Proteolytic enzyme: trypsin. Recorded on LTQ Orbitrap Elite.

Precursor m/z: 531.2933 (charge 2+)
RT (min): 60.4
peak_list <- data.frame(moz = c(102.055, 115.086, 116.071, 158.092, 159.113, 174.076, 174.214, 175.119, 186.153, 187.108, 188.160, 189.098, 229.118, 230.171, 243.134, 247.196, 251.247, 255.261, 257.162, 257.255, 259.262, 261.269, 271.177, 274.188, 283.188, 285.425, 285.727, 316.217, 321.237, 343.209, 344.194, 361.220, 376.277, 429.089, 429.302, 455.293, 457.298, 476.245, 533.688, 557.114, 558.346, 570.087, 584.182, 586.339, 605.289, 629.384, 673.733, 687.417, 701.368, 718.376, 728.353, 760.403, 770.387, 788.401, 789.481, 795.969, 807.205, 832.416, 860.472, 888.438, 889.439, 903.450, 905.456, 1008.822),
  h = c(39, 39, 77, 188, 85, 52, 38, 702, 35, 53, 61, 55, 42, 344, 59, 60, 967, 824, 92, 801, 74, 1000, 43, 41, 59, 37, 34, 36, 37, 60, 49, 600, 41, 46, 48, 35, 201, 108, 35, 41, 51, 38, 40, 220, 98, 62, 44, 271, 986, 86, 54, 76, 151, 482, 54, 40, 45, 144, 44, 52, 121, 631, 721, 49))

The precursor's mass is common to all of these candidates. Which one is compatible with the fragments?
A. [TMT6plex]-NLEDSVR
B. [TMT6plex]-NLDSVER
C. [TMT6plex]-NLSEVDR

Option A, [TMT6plex]-NLEDSVR.

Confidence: 99%
Assigned peaks: 701.368 is b4, 175.119 is y1, 361.220 is y3, 788.401 is b5, 230.171 is tag ion, 586.339 is b3, 457.298 is b2, 158.092 is y1-NH3, 770.387 is b5-H2O, 476.245 is y4, 605.289 is y5, 257.162 is y2-NH3, 718.376 is y6, 760.403 is a5, 343.209 is y3-H2O, 558.346 is a3, 344.194 is y3-NH3, 429.302 is a2, 274.188 is y2, 102.055 is imm E, 316.217 is a1